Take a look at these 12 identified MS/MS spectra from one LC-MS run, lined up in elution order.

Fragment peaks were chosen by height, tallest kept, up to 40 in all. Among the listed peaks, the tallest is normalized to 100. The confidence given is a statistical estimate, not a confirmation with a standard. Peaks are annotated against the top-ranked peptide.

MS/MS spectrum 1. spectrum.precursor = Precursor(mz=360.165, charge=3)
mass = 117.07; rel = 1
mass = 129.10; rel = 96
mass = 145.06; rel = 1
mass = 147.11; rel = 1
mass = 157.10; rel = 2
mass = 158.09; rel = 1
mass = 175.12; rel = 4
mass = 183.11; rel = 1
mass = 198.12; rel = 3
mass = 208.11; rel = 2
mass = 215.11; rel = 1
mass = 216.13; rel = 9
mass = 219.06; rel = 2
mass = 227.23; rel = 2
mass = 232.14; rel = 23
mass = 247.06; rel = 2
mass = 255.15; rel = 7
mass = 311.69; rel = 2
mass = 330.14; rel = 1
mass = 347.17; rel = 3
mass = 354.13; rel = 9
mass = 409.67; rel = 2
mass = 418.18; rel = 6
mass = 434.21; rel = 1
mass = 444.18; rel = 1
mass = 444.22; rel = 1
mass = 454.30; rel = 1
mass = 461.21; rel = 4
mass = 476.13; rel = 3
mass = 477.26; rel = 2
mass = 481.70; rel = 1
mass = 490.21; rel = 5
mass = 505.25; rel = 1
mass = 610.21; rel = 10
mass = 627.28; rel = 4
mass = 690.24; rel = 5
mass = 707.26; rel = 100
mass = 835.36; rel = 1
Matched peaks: 175.12 is y1 +R, 232.14 is y2 +G, 347.17 is y3 +D, 461.21 is y4 +N, 610.21 is y5 +C[+45.9877], 707.26 is y6 +P, 354.13 is y6^2, 835.36 is y7 +K, 418.18 is y7^2, 490.21 is y9^2 +GS, 157.10 is b2 +VG, 158.09 is y1-NH3, 215.11 is y2-NH3, 330.14 is y3-NH3, 444.18 is y4-NH3, 690.24 is y6-NH3, 409.67 is y7-NH3^2, 481.70 is y9-NH3^2, 129.10 is a2, 216.13 is a3, 117.07 is int. GS-CO, 145.06 is int. GS, 219.06 is int. PC[+45.9877]-CO, 247.06 is int. PC[+45.9877], 476.13 is int. PC[+45.9877]ND
Top hit: VGSKPC[+45.9877]NDGR
How sure: probable
Measured neutral mass: 1077.473 Da

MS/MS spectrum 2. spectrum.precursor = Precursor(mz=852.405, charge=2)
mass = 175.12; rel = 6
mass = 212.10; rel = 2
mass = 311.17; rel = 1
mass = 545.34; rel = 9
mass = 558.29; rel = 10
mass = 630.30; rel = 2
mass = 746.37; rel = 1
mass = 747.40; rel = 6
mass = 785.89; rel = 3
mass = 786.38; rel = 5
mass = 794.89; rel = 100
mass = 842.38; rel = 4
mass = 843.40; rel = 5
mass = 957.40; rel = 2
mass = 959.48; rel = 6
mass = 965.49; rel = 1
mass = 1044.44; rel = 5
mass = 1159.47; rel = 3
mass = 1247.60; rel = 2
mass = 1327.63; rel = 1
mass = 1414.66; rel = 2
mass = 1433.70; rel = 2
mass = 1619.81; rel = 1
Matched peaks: 175.12 is y1 +R, 545.34 is y5, 747.40 is y7 +SD, 959.48 is y9 +PD, 558.29 is y10^2 +R, 746.37 is y13^2 +FND, 794.89 is y14^2 +P, 842.38 is b7, 957.40 is b8 +D, 1044.44 is b9 +S, 1159.47 is b10 +D, 1327.63 is y12-NH3, 785.89 is y14-H2O^2, 786.38 is y14-NH3^2, 843.40 is parent-H2O^2, 630.30 is int. PFNDR
Top hit: DPFNDRPDSDLSAVR
How sure: confident
Measured neutral mass: 1702.795 Da
Order not fixed by the main ion series: F3-D5, L11-V14

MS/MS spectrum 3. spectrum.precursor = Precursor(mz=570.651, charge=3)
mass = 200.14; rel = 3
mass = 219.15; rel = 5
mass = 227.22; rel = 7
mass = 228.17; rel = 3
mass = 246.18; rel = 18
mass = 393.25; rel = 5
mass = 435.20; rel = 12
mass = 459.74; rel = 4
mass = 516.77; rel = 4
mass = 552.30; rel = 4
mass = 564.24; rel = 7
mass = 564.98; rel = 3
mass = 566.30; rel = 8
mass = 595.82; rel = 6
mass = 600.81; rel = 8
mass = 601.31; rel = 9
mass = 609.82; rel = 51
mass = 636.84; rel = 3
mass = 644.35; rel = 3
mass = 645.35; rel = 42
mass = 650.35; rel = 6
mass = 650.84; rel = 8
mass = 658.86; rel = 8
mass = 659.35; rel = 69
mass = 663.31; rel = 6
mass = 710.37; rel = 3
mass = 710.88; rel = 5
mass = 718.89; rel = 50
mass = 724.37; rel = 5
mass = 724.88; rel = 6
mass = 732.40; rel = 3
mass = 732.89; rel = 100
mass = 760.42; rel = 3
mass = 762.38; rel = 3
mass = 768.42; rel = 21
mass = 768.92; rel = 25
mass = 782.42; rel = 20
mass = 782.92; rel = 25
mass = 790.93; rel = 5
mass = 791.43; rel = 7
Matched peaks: 246.18 is y2 +VK, 393.25 is y3 +F, 435.20 is b3 +RYD, 564.24 is b4 +E, 663.31 is b5 +V, 762.38 is b6 +V, 459.74 is b7^2 +R, 516.77 is b8^2 +N, 566.30 is b9^2 +V, 609.82 is b10^2 +S, 659.35 is b11^2 +V, 732.89 is b12^2 +F, 782.42 is b13^2 +V, 228.17 is y2-H2O, 768.42 is y13-H2O^2, 600.81 is b10-H2O^2, 601.31 is b10-NH3^2, 650.35 is b11-H2O^2, 650.84 is b11-NH3^2, 724.37 is b12-NH3^2, 564.98 is parent-NH3^3, 724.88 is b12-NH3^2 iso1, 768.92 is y13-H2O^2 iso1, 782.92 is b13^2 iso1
Top hit: RYDEVVRNVSVFVK
How sure: confident
Measured neutral mass: 1708.931 Da
Order not fixed by the main ion series: R1-D3

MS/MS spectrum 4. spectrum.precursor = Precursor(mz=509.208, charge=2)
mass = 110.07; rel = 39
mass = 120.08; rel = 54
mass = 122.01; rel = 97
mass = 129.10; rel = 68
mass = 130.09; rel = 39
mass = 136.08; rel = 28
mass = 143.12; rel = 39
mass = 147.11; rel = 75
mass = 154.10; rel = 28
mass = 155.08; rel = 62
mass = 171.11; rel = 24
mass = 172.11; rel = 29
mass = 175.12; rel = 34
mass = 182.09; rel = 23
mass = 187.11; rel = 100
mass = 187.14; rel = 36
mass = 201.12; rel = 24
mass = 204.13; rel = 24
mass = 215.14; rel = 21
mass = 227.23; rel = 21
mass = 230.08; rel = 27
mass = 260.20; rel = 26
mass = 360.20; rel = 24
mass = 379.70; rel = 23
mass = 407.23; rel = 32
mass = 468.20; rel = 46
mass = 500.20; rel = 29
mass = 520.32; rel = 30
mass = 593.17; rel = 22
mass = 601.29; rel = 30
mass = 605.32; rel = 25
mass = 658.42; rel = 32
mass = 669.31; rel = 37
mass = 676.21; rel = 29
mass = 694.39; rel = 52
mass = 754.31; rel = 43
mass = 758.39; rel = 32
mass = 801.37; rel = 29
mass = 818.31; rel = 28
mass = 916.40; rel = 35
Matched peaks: 147.11 is y1 +K, 260.20 is y2 +I, 407.23 is y3 +M[+15.9949], 520.32 is y4 +L, 669.31 is y5 +C[+45.9877], 818.31 is y6 +C[+45.9877], 129.10 is y1-H2O, 130.09 is y1-NH3, 605.32 is y5-CH4SO, 754.31 is y6-CH4SO, 182.09 is b2-H2O, 593.17 is b5-H2O, 172.11 is a2, 500.20 is parent-H2O^2
Top hit: QAC[+45.9877]C[+45.9877]LM[+15.9949]IK
How sure: probable
Measured neutral mass: 1016.401 Da

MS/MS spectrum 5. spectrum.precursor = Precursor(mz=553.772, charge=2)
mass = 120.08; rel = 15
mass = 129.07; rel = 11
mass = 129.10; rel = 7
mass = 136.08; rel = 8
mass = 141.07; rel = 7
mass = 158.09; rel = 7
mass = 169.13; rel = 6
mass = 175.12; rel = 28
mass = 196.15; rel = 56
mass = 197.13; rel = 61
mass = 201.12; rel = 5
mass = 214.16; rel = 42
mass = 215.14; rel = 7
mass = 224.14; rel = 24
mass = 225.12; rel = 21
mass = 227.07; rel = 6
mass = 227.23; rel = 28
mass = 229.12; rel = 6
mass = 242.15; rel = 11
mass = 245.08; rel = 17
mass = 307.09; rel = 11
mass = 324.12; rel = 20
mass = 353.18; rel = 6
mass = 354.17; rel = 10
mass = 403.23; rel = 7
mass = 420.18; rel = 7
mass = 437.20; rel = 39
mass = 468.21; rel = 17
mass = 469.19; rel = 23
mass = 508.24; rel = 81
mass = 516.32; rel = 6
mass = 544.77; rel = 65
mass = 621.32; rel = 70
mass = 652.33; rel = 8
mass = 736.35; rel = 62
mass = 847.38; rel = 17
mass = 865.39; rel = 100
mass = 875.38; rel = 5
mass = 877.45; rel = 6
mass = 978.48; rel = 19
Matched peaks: 175.12 is y1 +R, 324.12 is y2 +C[+45.9877], 437.20 is y3 +L, 508.24 is y4 +A, 621.32 is y5 +L, 736.35 is y6 +D, 865.39 is y7 +E, 978.48 is y8 +L, 242.15 is b2 +QL, 158.09 is y1-NH3, 307.09 is y2-NH3, 420.18 is y3-NH3, 847.38 is y7-H2O, 224.14 is b2-H2O, 225.12 is b2-NH3, 353.18 is b3-H2O, 354.17 is b3-NH3, 468.21 is b4-H2O, 469.19 is b4-NH3, 652.33 is b6-H2O, 214.16 is a2, 544.77 is parent-H2O^2, 201.12 is int. DL-CO, 227.07 is int. ED-H2O, 229.12 is int. DL, 245.08 is int. ED
Top hit: QLEDLALC[+45.9877]R
How sure: probable
Measured neutral mass: 1105.529 Da

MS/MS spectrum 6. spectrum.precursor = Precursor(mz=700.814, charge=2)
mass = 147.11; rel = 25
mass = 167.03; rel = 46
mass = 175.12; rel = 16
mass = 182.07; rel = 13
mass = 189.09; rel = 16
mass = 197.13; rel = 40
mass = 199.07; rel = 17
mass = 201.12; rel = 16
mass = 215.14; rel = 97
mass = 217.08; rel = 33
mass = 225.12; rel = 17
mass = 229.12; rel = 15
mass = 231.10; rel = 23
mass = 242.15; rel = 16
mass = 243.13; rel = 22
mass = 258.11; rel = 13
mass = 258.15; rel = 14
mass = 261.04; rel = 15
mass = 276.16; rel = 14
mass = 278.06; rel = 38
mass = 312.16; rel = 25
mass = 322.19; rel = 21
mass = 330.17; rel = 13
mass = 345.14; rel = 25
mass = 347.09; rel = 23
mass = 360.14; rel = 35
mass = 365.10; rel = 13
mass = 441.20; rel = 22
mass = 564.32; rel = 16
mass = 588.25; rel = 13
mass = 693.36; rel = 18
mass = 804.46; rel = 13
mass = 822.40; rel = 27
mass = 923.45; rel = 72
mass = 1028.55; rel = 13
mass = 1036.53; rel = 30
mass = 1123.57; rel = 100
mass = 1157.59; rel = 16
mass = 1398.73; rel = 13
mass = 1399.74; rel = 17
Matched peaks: 175.12 is y1 +R, 322.19 is y2 +F, 564.32 is y4 +LE, 693.36 is y5 +E, 822.40 is y6 +E, 923.45 is y7 +T, 1036.53 is y8 +L, 1123.57 is y9 +S, 278.06 is b2 +C[+45.9877]Q, 365.10 is b3 +S, 261.04 is b2-NH3, 347.09 is b3-H2O, 360.14 is int. TEE
Top hit: C[+45.9877]QSLTEELEFR
How sure: probable
Measured neutral mass: 1399.613 Da

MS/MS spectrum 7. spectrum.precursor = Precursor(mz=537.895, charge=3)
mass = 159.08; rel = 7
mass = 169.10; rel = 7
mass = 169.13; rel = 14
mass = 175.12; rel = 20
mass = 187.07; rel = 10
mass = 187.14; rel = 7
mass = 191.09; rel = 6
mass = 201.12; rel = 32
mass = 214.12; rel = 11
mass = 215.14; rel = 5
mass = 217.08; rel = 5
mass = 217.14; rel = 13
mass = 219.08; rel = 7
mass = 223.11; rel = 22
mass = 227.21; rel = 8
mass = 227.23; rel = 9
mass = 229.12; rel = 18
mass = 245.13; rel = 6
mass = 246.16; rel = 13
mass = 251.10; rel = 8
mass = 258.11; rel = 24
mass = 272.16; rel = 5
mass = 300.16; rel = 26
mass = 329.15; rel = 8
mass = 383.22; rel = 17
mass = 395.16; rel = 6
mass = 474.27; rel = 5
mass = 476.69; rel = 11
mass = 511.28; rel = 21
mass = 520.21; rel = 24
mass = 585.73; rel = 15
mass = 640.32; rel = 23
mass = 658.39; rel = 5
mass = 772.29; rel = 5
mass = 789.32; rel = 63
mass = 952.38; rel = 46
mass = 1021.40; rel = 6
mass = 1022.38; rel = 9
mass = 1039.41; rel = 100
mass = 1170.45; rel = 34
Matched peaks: 175.12 is y1 +R, 246.16 is y2 +A, 383.22 is y3 +H, 511.28 is y4 +Q, 640.32 is y5 +E, 789.32 is y6 +C[+45.9877], 395.16 is y6^2, 952.38 is y7 +Y, 476.69 is y7^2, 1039.41 is y8 +S, 520.21 is y8^2, 1170.45 is y9 +M, 585.73 is y9^2, 214.12 is b3 +AAA, 329.15 is b4 +D, 772.29 is y6-NH3, 1021.40 is y8-H2O, 1022.38 is y8-NH3, 159.08 is int. AD-CO, 187.07 is int. AD, 191.09 is int. MS-CO, 201.12 is int. DL-CO, 217.14 is int. LM-CO, 219.08 is int. MS, 223.11 is int. SY-CO, 229.12 is int. DL, 245.13 is int. LM, 251.10 is int. SY, 258.11 is int. EQ, 300.16 is int. ADL
Top hit: AAADLMSYC[+45.9877]EQHAR
How sure: probable
Measured neutral mass: 1610.663 Da

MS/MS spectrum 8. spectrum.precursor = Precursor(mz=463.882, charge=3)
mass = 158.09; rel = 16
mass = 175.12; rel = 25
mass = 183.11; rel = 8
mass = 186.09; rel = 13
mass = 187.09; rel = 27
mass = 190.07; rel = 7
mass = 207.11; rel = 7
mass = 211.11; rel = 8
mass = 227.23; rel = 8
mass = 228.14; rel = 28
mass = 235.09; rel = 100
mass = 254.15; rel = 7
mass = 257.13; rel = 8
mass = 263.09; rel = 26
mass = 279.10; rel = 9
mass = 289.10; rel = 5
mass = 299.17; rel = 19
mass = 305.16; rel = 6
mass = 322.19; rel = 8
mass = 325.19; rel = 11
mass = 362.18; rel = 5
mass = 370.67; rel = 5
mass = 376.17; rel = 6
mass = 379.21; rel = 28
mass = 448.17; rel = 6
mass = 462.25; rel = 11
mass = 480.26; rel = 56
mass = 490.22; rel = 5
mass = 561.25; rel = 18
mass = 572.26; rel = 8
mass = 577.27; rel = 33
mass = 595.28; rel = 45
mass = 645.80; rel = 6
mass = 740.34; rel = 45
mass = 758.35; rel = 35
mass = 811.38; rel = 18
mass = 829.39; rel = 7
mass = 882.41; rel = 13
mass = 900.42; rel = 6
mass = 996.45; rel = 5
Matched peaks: 175.12 is y1 +R, 322.19 is y2 +F, 379.21 is y3 +G, 480.26 is y4 +T, 595.28 is y5 +D, 758.35 is y6 +Y, 829.39 is y7 +A, 900.42 is y8 +A, 263.09 is b2 +C[+45.9877]I, 376.17 is b3 +L, 490.22 is b4 +N, 561.25 is b5 +A, 158.09 is y1-NH3, 305.16 is y2-NH3, 362.18 is y3-NH3, 462.25 is y4-H2O, 577.27 is y5-H2O, 740.34 is y6-H2O, 370.67 is y6-H2O^2, 811.38 is y7-H2O, 882.41 is y8-H2O, 996.45 is y9-H2O, 235.09 is a2, 186.09 is int. NA, 228.14 is int. LN, 257.13 is int. NAA, 279.10 is int. YD, 299.17 is int. LNA
Top hit: C[+45.9877]ILNAAYDTGFR
How sure: probable
Measured neutral mass: 1388.624 Da

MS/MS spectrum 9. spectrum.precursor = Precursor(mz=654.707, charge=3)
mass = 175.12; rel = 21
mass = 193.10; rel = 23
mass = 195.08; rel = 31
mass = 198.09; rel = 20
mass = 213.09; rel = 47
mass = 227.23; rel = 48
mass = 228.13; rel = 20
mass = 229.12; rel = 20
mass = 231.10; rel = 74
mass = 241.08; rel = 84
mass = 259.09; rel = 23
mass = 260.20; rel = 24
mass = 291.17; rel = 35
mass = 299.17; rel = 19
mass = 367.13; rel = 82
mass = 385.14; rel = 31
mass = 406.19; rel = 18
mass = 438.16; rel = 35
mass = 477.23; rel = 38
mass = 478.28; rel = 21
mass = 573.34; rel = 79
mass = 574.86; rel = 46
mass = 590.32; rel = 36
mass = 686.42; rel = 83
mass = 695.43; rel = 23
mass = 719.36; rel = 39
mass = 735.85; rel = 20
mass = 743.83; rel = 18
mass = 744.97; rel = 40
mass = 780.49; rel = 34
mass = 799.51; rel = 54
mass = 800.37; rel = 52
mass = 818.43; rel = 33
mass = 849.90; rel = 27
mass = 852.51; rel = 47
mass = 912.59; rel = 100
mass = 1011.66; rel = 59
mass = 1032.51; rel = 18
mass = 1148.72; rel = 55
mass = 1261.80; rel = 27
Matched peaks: 260.20 is y2 +LK, 573.34 is y5 +GQQ, 686.42 is y6 +L, 799.51 is y7 +L, 912.59 is y8 +L, 1011.66 is y9 +V, 1148.72 is y10 +H, 574.86 is y10^2, 1261.80 is y11 +L, 695.43 is y12^2 +Q, 744.97 is y13^2 +V, 780.49 is y14^2 +A, 852.51 is y16^2 +GS, 259.09 is b2 +EE, 241.08 is b2-H2O, 385.14 is b4-H2O, 1032.51 is b10-H2O, 231.10 is a2, 228.13 is int. VQ, 299.17 is int. AVQ, 478.28 is int. VQLH
Top hit: EEGSAVQLHVLLLGQQLK
How sure: confident
Measured neutral mass: 1961.099 Da
Order not fixed by the main ion series: G3-S4, G14-Q16, L17-K18

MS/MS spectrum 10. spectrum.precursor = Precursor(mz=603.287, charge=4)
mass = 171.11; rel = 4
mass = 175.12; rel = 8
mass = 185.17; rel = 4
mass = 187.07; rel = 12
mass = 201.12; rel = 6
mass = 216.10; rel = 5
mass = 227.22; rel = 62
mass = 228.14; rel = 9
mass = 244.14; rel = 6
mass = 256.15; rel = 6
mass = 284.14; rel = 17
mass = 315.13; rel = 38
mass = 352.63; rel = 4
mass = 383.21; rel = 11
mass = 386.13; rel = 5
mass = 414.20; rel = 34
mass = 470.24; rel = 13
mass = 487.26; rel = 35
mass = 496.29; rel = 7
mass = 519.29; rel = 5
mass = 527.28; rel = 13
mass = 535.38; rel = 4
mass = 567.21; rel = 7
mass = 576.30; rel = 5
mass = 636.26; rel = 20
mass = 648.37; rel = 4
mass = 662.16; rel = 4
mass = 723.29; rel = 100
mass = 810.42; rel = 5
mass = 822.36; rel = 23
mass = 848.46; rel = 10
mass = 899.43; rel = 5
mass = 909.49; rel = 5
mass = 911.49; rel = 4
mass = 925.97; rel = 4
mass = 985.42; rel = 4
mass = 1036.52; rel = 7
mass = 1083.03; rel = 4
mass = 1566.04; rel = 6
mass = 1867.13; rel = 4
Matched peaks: 175.12 is y1 +R, 487.26 is y4 +PSQ, 244.14 is y4^2, 636.26 is y5 +C[+45.9877], 723.29 is y6 +S, 822.36 is y7 +V, 985.42 is y8 +Y, 187.07 is b2 +DA, 315.13 is b3 +Q, 414.20 is b4 +V, 527.28 is b5 +I, 810.42 is b7 +PW, 909.49 is b8 +V, 470.24 is y4-NH3, 201.12 is int. IS, 216.10 is int. SQ, 228.14 is int. QV, 256.15 is int. PW-CO, 284.14 is int. PW, 383.21 is int. PWV, 496.29 is int. VIPW
Top hit: DAQVIPWVISDSNYVSC[+45.9877]PSQR
How sure: probable
Measured neutral mass: 2409.119 Da

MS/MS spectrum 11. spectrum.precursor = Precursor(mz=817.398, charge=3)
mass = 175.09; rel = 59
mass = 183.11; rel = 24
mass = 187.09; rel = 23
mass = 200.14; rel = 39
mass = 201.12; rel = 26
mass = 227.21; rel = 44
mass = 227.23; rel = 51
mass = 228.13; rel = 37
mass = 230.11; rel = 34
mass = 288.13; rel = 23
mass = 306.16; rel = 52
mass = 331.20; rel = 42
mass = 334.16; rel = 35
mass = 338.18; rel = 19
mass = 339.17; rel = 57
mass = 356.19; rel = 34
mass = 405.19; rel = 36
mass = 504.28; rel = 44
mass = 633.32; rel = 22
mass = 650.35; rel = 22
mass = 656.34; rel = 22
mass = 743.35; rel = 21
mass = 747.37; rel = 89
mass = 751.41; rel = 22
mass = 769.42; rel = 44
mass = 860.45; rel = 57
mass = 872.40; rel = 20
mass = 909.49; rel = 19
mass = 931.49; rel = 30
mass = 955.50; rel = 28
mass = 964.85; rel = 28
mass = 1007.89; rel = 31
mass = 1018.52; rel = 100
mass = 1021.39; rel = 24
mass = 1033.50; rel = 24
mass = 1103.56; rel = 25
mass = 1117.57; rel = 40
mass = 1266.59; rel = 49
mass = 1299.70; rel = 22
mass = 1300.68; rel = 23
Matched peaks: 504.28 is y4, 633.32 is y5 +E, 747.37 is y6 +N, 860.45 is y7 +L, 931.49 is y8 +A, 1018.52 is y9 +S, 1266.59 is y11 +C[+45.9877]V, 228.13 is b2 +QV, 356.19 is b3 +Q, 656.34 is b7, 769.42 is b8 +L, 955.50 is b9 +W, 338.18 is b3-H2O, 339.17 is b3-NH3, 751.41 is b8-H2O, 200.14 is a2, 230.11 is int. TQ, 288.13 is int. WT
Top hit: QVQVSGGLWTQC[+45.9877]VSALNETQQK
How sure: probable
Measured neutral mass: 2449.172 Da

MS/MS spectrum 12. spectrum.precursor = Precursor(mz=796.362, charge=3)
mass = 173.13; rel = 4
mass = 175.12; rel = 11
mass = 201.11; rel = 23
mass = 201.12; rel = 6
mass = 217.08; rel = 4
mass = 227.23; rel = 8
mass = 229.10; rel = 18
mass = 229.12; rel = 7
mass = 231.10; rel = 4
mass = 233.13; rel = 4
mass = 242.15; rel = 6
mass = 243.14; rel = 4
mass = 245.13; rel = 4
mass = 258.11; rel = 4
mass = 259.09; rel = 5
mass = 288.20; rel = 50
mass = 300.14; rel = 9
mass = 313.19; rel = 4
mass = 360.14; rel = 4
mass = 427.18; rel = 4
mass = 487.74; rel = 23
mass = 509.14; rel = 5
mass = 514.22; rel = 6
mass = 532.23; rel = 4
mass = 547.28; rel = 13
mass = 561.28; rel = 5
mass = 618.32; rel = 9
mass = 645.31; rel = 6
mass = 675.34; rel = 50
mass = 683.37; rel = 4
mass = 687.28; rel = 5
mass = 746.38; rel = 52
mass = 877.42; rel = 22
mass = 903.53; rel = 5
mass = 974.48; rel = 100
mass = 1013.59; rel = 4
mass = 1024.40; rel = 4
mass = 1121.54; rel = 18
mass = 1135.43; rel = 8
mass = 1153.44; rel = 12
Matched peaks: 175.12 is y1 +R, 288.20 is y2 +L, 547.28 is y5 +GSD, 618.32 is y6 +A, 675.34 is y7 +G, 746.38 is y8 +A, 877.42 is y9 +M, 974.48 is y10 +P, 487.74 is y10^2, 1121.54 is y11 +F, 561.28 is y11^2, 229.12 is b2 +LD, 645.31 is b6, 1024.40 is b9 +C[+45.9877]TE, 1153.44 is b10 +E, 427.18 is b4-H2O, 514.22 is b5-H2O, 1135.43 is b10-H2O, 201.12 is a2, 201.11 is int. PM-CO, 217.08 is int. SE, 229.10 is int. PM, 231.10 is int. TE, 243.14 is int. EI, 245.13 is int. FP, 259.09 is int. EE, 300.14 is int. PMA, 360.14 is int. TEE, 509.14 is int. C[+45.9877]TEE
Top hit: LDSESLC[+45.9877]TEEIFPMAGAGSDLR
How sure: probable
Measured neutral mass: 2386.064 Da

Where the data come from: The sample was sourced from Danio rerio. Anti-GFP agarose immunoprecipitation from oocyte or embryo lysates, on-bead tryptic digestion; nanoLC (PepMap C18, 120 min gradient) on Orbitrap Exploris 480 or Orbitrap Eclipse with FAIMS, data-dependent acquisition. Protease for the digest: trypsin. Fragmented by HCD.